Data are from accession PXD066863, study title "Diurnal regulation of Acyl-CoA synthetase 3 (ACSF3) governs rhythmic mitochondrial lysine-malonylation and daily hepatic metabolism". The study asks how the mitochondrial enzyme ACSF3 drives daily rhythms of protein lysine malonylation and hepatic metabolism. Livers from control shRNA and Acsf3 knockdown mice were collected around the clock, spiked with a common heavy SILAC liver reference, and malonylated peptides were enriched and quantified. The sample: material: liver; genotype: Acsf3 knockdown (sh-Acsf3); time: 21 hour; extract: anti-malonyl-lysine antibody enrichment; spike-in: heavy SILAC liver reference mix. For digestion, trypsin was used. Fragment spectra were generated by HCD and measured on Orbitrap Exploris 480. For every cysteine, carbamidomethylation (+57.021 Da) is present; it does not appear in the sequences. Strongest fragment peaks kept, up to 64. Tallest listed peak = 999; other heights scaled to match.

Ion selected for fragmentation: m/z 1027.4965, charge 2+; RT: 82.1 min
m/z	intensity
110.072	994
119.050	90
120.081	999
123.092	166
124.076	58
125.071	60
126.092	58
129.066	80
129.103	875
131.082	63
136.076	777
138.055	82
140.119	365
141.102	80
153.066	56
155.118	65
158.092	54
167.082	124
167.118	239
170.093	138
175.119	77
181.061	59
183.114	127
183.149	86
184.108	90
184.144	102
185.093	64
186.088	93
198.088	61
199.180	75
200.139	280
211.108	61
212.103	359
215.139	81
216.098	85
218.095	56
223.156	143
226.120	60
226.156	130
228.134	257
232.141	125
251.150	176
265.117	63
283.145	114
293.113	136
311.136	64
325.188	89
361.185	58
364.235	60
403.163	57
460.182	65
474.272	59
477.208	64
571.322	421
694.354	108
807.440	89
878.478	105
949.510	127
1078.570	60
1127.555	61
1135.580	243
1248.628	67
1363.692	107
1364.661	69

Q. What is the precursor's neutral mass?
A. The neutral mass is 2052.978 Da, from (m/z − 1.00728) × 2.

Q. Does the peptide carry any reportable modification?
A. Yes; malonylation on K6.

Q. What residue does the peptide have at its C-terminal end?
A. Residue: arginine (R).

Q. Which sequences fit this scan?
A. QSGFGK(+86.00)DLGEAALNEYLR
Posterior probability: 0.99

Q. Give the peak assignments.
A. 120.081 -> imm. F, 136.076 -> imm. Y, 1135.580 -> y10, 949.510 -> y8, 694.354 -> y5, 1363.692 -> y12, 878.478 -> y7, 807.440 -> y6, 216.098 -> b2, 175.119 -> y1, 460.182 -> b5-NH3, 477.208 -> b5, 198.088 -> b2-H2O, 1078.570 -> y9, 403.163 -> b4-NH3, 158.092 -> y1-NH3

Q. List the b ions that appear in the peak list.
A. b2 and b5.

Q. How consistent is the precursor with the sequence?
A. The calculated m/z is 1027.4949, so the error is +1.6 ppm.